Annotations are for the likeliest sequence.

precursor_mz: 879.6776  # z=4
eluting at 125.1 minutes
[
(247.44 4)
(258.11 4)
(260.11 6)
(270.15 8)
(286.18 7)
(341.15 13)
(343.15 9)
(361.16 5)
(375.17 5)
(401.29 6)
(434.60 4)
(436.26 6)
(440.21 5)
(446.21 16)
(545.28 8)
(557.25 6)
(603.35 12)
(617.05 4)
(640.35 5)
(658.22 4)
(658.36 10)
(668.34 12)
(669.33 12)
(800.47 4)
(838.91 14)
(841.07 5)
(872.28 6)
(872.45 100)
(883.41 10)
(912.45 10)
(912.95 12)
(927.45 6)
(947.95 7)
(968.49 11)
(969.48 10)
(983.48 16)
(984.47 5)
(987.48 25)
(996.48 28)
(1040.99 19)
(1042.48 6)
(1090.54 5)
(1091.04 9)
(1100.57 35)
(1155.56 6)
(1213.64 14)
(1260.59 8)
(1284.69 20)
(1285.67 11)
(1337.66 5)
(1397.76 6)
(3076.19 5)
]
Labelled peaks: 996.48 b9; 1040.99 y17²⁺; 983.48 y16²⁺; 838.91 y13²⁺; 341.15 PNE internal; 912.95 y14²⁺+i; 669.33 y10²⁺; 668.34 y5; 968.49 a9; 883.41 b8; 912.45 y14²⁺; 1091.04 y18²⁺+i; 1260.59 y21²⁺; 947.95 y15²⁺; 557.25 b5; 1090.54 y18²⁺; 440.21 PNEV internal; 258.11 DAA internal
Rank 1: (cam)-GNDGRPTQLPNEVDAAFPLERPDWDYTTQR (confidence 30%)
Measured neutral mass: 3514.681 Da

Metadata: Taxonomy: Mus musculus. Conditions of this sample: strain: AML12; material: extracellular vesicles from hepatocyte conditioned medium; genotype: wild type; medium: serum-free medium; time: 48 h conditioning; extract: ultracentrifugation EV pellet. The protease here was trypsin. Acquired on Q Exactive.